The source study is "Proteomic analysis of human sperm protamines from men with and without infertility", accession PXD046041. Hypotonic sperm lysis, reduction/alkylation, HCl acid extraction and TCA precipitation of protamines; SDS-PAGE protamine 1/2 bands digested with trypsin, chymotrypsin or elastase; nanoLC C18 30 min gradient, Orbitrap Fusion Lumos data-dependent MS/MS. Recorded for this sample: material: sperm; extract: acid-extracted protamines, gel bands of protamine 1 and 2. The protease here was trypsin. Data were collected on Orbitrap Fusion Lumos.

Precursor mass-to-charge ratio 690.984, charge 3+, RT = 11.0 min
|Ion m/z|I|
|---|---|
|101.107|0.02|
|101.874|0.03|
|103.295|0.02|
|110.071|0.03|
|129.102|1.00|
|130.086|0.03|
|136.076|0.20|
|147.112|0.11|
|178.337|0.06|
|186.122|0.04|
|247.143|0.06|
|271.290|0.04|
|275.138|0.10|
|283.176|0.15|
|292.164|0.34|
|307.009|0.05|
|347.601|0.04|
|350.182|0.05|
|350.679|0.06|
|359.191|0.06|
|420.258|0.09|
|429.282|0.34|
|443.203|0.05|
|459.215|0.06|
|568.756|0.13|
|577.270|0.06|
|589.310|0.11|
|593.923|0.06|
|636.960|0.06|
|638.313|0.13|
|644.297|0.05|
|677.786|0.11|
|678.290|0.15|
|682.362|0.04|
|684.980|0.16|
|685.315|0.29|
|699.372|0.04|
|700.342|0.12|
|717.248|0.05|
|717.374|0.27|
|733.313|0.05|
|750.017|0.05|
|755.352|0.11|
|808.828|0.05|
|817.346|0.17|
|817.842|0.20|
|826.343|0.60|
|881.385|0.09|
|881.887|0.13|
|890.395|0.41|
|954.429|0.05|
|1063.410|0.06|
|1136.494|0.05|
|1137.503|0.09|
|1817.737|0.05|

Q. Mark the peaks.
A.
147.112  y1 +K
429.282  y4 +PGK
589.310  y5 +C(+57.02)
717.374  y6 +Q
359.191  y6^2+
1137.503  y9 +SDW(+31.99)
826.343  y13^2+
890.395  y14^2+ +K
954.429  y15^2+ +K
292.164  b2 +YK
420.258  b3 +K
1136.494  b9
568.756  b9^2+
677.786  b10^2+ +W(+31.99)
129.102  y1-18
130.086  y1-17
700.342  y6-17
350.679  y6-17^2+
817.346  y13-18^2+
817.842  y13-17^2+
881.385  y14-18^2+
881.887  y14-17^2+
275.138  b2-17
459.215  b7-17^2+
733.313  b11-17^2+
684.980  prec-18^3+
685.315  prec-17^3+
186.122  internal-GK
283.176  internal-PGK
443.203  internal-C(+57.02)PGK
717.248  internal-PEC(+57.02)QSD
101.107  imm K
136.076  imm Y
678.290  b10^2+ M+1

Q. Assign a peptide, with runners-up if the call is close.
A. YKKPEC(+57.02)QSDW(+31.99)QC(+57.02)PGKK
Confidence in the match: highly likely
Alternatives: none